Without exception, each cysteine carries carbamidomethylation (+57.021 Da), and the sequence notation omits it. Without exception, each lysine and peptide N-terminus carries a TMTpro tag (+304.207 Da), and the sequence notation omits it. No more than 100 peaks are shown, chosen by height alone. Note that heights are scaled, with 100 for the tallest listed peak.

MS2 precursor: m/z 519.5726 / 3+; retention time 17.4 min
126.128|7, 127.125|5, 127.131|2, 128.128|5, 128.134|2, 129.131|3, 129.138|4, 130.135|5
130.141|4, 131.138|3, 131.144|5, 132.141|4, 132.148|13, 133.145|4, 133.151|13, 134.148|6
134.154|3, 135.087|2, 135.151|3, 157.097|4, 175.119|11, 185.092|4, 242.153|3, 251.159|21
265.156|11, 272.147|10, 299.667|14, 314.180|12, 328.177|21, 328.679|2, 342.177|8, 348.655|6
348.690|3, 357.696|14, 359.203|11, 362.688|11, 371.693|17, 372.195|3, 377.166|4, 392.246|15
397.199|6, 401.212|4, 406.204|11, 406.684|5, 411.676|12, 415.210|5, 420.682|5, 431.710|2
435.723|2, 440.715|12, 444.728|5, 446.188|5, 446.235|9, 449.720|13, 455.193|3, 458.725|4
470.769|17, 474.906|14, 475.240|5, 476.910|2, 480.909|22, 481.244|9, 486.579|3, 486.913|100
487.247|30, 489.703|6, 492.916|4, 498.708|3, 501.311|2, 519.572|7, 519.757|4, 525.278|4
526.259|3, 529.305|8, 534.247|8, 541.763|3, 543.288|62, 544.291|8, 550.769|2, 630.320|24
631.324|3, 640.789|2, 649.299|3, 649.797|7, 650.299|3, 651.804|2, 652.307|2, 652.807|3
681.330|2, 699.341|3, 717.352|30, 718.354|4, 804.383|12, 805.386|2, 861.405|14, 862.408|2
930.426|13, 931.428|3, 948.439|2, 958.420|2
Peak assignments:
  126.128 reporter ion
  127.125 reporter ion
  127.131 reporter ion
  128.128 reporter ion
  128.134 reporter ion
  129.131 reporter ion
  129.138 reporter ion
  130.135 reporter ion
  130.141 reporter ion
  131.138 reporter ion
  131.144 reporter ion
  132.141 reporter ion
  132.148 reporter ion
  133.145 reporter ion
  133.151 reporter ion
  134.148 reporter ion
  134.154 reporter ion
  135.151 reporter ion
  157.097 internal-SP-CO
  175.119 y1
  185.092 internal-SP
  265.156 b2(2+)
  272.147 y5(2+)
  299.667 b3-H3PO4(2+)
  328.177 b4-H3PO4(2+)
  328.679 b4-H3PO4(2+) M+1
  342.177 y3-NH3
  348.655 b3(2+)
  359.203 y3
  371.693 b5-H3PO4(2+)
  372.195 b5-H3PO4(2+) M+1
  377.166 b4(2+)
  392.246 b1
  411.676 b5-H2O(2+)
  415.210 b6-H3PO4(2+)
  420.682 b5(2+)
  446.235 y4
  455.193 b6-H2O(2+)
  458.725 b7-H3PO4(2+)
  486.913 p-H3PO4(3+)
  487.247 p-H3PO4(3+) M+1
  498.708 b7-H2O(2+)
  501.311 a2
  519.572 p(3+)
  525.278 y5-H2O
  526.259 y5-NH3
  529.305 b2
  534.247 y11-H3PO4(2+)
  543.288 y5
  544.291 y5 M+1
  550.769 b9-H3PO4(2+)
  630.320 y6
  631.324 y6 M+1
  699.341 y7-H2O
  717.352 y7
  718.354 y7 M+1
  804.383 y8
  805.386 y8 M+1
  861.405 y9
  862.408 y9 M+1
  930.426 y10-H3PO4
  931.428 y10-H3PO4 M+1
Top candidate: SHS(+79.97)GSSSPSPSR
Match confidence: 99%
Other contenders: nothing close
Modified residues: phosphorylation on S3 | Formula: C53[13C]7H99N18[15N]2O26P | Mass error: +0.5 ppm | Share of listed intensity explained: 71% | Backbone bonds with an ion: 10 of 11 | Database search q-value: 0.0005 | Taxon: Homo sapiens | Observed mass: 1555.696 Da | Order taken from the database: P10-S11

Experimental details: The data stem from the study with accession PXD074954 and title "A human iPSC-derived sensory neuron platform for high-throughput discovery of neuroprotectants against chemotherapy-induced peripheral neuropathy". Sample species: Homo sapiens. The study builds a human iPSC-derived sensory neuron model of paclitaxel-induced axon degeneration and screens kinase inhibitors for neuroprotection, identifying STE20 kinases (MAP4K4, MINK1, TNIK) as targets. This dataset holds the 24 high-pH reversed-phase fractions of one TMTpro 18plex phosphoproteome multiplex, in which the compared conditions are mixed within each run. Conditions of this sample: run type: fraction series; extract: Fe-NTA phosphopeptide enrichment; fraction: 19. Digested with trypsin. Peptides were fragmented with HCD and the spectra were recorded on Orbitrap Ascend.